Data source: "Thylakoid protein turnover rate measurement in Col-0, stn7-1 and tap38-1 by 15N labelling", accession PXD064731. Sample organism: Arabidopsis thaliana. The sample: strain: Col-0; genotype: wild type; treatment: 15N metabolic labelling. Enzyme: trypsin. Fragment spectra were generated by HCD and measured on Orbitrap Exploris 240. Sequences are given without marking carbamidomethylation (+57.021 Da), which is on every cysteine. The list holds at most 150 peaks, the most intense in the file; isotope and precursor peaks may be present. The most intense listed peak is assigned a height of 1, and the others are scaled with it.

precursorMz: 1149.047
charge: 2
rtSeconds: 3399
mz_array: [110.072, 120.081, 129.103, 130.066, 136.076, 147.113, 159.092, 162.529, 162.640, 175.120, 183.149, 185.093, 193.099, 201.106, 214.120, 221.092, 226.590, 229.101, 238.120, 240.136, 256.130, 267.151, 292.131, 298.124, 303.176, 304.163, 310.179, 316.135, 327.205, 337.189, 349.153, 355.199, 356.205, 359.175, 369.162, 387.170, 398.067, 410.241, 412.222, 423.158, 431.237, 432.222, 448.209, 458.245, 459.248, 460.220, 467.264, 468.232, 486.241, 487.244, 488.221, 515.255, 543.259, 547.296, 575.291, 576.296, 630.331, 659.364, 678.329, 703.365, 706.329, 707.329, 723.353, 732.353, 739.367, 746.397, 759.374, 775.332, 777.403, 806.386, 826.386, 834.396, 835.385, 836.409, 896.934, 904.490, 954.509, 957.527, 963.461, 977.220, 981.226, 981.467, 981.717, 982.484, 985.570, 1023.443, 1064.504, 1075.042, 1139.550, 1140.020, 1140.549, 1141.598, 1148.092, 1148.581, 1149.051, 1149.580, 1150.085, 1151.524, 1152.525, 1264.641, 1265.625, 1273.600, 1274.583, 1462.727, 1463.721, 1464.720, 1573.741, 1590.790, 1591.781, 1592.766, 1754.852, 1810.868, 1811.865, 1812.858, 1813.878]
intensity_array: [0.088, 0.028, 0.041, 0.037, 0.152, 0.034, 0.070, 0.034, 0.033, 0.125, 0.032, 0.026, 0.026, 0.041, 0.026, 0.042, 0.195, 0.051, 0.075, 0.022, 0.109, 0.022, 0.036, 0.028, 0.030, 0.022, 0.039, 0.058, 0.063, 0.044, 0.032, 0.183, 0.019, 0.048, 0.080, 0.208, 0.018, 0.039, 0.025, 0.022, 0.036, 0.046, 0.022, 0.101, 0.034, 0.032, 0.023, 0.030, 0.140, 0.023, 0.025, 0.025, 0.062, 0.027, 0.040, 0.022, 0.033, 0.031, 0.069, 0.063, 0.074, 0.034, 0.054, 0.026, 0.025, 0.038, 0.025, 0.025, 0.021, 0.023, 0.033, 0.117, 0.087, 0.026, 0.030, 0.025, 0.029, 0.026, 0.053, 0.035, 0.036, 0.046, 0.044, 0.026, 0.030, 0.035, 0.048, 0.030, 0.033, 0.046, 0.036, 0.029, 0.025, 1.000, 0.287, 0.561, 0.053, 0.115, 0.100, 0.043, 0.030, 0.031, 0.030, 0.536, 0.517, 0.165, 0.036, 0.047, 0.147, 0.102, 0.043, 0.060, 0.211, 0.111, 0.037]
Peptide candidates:
1. MPSAVGYQ[+0.9840]PTLSTEMGTLQER	0.80
2. MPSAVGYQPTLSTEMGTLQER via the M+1 peak	0.15
Either deamidation, or the instrument picked a heavier isotope.
Source protein: ATP synthase subunit beta, chloroplastic (atpB, P19366)
Position in protein: 292-312
Species: Arabidopsis thaliana
Precursor neutral mass: 2296.079 Da
Peaks accounted for (best match): 175.120 (y1) | 304.163 (y2) | 432.222 (y3) | 703.365 (y6) | 963.461 (y8) | 1064.504 (y9) | 1151.524 (y10) | 1264.641 (y11) | 1462.727 (y13) | 1591.781 (y14) | 1754.852 (y15) | 1811.865 (y16) | 229.101 (b2) | 316.135 (b3) | 387.170 (b4) | 486.241 (b5) | 543.259 (b6) | 706.329 (b7) | 835.385 (b8) | 723.353 (y13-NH3++) | 1573.741 (y14-H2O) | 982.484 (y18-H2O++) | 298.124 (b3-H2O) | 369.162 (b4-H2O) | 468.232 (b5-H2O) | 201.106 (a2) | 359.175 (a4) | 458.245 (a5) | 678.329 (a7) | 1140.020 (parent-H2O++) | 1140.549 (parent-NH3++) | 1149.051 (parent++) | 185.093 (int(PS)) | 193.099 (int(GY-CO)) | 221.092 (int(GY)) | 238.120 (int(PSA-H2O)) | 256.130 (int(PSA)) | 355.199 (int(PSAV)) | 412.222 (int(PSAVG)) | 136.076 (imm(Y)) | 356.205 (int(PSAV) iso1) | 459.248 (a5 iso1) | 487.244 (b5 iso1) | 707.329 (b7 iso1) | 1152.525 (y10 iso1) | 1463.721 (y13 iso1) | 1464.720 (y13 iso2) | 1812.858 (y16 iso1)